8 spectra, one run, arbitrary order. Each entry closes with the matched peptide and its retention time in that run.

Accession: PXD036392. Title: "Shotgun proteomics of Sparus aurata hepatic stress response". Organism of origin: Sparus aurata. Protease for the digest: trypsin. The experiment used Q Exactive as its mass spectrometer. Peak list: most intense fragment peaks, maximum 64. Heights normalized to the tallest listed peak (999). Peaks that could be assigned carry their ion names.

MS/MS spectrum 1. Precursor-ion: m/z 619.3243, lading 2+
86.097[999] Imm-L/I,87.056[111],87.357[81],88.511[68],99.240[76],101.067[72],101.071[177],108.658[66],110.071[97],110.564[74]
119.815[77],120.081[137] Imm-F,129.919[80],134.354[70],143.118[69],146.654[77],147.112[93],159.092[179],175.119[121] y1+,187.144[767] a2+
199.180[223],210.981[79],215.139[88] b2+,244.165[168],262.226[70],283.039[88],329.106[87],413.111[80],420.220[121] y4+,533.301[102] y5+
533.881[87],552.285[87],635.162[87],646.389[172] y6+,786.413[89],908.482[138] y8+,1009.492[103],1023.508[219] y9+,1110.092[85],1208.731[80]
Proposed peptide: TLDDFLLSSAR [very strong, 99%]
Recorded at 108.9 min

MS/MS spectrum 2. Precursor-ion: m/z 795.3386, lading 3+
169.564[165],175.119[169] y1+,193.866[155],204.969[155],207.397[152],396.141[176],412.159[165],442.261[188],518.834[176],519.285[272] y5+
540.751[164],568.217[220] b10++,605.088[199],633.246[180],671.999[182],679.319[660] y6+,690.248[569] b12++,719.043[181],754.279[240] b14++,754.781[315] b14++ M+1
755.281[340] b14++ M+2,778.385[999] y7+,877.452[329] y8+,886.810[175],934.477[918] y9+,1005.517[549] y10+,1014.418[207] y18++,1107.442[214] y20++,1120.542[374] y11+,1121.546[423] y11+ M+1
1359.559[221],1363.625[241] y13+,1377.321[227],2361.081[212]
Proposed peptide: GLGEHDC(cam)DHNEDAGVVC(cam)SASVR [very strong, 99%]
Recorded at 35.9 min

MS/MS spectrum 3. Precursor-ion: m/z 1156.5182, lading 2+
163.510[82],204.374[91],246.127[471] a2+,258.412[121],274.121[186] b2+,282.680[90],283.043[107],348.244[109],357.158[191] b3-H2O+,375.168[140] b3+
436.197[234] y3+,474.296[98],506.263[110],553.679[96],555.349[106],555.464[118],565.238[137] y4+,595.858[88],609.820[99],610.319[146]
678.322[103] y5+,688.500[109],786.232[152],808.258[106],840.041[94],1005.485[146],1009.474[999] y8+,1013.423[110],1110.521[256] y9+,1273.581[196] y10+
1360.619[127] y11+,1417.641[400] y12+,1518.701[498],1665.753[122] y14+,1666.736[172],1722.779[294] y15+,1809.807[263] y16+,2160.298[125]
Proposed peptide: C(cam)LTQSGFTGSYTPFSLETC(cam)R [very strong, 99%]
Recorded at 116.1 min

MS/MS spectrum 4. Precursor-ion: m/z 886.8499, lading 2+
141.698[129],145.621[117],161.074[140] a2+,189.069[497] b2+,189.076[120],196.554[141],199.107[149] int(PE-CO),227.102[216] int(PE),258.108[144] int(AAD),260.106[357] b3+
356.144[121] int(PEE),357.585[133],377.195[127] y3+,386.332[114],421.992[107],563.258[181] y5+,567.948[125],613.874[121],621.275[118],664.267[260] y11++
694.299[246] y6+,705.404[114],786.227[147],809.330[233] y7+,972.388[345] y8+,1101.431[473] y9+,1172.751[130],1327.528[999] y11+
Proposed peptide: GMAADPEEYDMGEMAR [very strong, 99%]
Recorded at 78.7 min

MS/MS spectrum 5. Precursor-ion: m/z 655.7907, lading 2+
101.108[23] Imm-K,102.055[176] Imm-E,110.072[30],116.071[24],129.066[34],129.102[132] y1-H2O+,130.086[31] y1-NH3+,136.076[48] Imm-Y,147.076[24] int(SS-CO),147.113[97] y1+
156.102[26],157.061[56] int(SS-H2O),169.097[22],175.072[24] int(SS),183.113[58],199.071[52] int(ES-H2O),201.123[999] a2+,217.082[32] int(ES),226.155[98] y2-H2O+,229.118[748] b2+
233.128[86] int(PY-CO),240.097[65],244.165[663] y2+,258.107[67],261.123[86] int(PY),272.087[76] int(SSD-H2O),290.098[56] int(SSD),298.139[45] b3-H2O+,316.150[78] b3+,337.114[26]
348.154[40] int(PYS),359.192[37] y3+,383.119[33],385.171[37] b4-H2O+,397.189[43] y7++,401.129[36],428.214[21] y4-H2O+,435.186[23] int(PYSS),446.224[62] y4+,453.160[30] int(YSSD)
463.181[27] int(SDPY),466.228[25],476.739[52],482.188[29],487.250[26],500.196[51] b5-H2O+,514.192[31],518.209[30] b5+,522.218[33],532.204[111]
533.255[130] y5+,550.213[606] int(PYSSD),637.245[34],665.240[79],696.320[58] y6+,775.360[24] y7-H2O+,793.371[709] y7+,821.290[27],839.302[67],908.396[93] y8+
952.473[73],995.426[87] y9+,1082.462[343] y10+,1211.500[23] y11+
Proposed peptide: VESSDPYSSDPK [very strong, 99%]
Recorded at 22.4 min

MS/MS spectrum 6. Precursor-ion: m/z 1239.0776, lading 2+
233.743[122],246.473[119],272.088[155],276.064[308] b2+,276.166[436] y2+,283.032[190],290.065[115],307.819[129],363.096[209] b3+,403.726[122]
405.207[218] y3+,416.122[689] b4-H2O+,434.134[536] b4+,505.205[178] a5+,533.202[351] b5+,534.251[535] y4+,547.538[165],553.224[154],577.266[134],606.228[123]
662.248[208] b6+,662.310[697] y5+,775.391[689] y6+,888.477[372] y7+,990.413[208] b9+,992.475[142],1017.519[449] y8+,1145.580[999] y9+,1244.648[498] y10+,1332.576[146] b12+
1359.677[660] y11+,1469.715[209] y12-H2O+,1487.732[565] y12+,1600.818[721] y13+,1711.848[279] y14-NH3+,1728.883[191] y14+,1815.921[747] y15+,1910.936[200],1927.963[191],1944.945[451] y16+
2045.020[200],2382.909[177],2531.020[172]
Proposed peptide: DC(cam)SAVESQLQDVQELLQEETR [very strong, 99%]
Recorded at 145.6 min

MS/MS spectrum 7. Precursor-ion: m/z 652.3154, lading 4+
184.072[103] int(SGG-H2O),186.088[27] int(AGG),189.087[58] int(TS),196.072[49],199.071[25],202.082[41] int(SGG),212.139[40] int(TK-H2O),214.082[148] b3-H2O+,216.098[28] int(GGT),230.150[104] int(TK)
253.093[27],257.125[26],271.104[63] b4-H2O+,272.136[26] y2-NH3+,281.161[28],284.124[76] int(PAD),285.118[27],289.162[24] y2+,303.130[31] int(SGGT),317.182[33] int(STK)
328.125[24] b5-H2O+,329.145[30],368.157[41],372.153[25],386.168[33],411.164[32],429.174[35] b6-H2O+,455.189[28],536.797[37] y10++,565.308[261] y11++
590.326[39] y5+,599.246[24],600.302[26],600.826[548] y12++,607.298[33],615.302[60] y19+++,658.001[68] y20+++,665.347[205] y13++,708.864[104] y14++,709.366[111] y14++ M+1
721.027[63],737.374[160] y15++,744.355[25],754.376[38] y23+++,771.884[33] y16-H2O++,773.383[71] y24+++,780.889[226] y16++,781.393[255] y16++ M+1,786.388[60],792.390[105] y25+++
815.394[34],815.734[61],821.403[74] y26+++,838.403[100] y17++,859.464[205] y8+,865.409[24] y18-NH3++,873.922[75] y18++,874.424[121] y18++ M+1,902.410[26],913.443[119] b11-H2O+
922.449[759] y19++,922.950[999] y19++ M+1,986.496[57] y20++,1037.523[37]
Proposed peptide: GSSGGTSTKPADSGSEAGGRPATSTLNR [very strong, 99%]
Recorded at 20.0 min

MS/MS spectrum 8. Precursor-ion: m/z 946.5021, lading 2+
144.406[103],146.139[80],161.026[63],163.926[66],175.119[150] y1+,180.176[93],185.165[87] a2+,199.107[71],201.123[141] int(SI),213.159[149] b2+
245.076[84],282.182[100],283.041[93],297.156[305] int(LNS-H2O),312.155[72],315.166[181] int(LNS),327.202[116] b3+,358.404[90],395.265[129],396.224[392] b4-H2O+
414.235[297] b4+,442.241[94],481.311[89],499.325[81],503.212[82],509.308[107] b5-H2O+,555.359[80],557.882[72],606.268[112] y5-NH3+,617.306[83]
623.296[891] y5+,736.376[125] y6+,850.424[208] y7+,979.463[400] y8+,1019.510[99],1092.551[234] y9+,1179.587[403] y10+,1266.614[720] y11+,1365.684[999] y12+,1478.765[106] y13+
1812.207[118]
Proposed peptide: VLNSIVSSLENIPYGMR [very strong, 99%]
Recorded at 141.3 min